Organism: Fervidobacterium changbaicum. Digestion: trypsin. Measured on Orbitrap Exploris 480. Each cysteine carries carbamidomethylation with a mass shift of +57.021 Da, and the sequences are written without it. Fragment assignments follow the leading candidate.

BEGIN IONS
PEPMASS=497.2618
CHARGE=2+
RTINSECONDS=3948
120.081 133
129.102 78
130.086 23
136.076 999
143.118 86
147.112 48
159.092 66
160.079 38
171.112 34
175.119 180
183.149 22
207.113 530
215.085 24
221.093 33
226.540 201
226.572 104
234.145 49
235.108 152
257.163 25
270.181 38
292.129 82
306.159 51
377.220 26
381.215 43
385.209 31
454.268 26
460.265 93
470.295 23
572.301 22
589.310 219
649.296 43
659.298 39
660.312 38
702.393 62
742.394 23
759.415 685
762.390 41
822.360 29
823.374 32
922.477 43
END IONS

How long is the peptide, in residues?
8 residues long.

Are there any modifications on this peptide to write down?
Negative.

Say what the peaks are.
175.119 is y1 +R | 460.265 is y3 +WV | 589.310 is y4 +E | 702.393 is y5 +I | 759.415 is y6 +G | 922.477 is y7 +Y | 235.108 is b2 +AY | 292.129 is b3 +G | 257.163 is y2-NH3 | 742.394 is y6-NH3 | 207.113 is a2 | 143.118 is internal-GI-CO | 171.112 is internal-GI | 221.093 is internal-YG | 136.076 is Y immonium | 159.092 is W immonium

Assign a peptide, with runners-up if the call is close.
AYGIEWVR [confident]

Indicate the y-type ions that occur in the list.
y1, y3, y4, y5, y6 and y7.

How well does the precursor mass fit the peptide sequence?
The mass error is +1.1 ppm, as the calculated m/z is 497.2613.

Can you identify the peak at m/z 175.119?
For m/z 175.119, the assignment is y1: the last residue (R), charge 1+.